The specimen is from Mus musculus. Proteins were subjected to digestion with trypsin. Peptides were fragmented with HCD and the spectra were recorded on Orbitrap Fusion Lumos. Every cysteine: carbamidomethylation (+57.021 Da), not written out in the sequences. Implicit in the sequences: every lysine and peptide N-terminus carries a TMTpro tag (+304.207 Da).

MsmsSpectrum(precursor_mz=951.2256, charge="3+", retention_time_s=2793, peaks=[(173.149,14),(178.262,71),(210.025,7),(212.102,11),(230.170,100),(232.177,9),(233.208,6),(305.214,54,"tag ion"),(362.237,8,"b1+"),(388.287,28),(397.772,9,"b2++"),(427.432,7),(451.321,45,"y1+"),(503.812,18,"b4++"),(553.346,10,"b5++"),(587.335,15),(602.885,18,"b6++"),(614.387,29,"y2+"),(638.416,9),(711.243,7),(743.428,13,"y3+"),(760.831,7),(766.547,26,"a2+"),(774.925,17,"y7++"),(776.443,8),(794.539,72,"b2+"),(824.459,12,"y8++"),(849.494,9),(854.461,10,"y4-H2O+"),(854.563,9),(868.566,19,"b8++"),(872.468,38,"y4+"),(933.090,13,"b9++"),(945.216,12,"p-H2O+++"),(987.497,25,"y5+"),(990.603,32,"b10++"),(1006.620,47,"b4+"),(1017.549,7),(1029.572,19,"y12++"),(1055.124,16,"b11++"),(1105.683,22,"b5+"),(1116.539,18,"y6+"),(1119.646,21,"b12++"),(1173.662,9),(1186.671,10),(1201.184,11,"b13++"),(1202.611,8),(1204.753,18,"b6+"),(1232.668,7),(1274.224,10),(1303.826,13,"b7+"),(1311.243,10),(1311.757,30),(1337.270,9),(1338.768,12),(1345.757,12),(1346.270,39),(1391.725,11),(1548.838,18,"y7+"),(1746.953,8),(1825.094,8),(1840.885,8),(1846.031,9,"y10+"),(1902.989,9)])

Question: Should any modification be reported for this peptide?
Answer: Modifications to report: none.

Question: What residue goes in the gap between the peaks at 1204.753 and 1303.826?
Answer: They sit 99.073 apart, and that matches valine (V) (residue mass 99.068).

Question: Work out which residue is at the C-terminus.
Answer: It is lysine (K).

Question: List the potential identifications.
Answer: GKPDVVVKEDEEYK, probability 0.99

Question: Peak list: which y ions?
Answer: y1, y2, y3, y4, y5, y6, y7, y8, y10 and y12.

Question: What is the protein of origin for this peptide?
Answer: Acetyl-CoA acetyltransferase, mitochondrial (Acat1, Q8QZT1), residues 241 to 254.

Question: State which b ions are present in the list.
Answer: b1, b2, b4, b5, b6, b7, b8, b9, b10, b11, b12 and b13.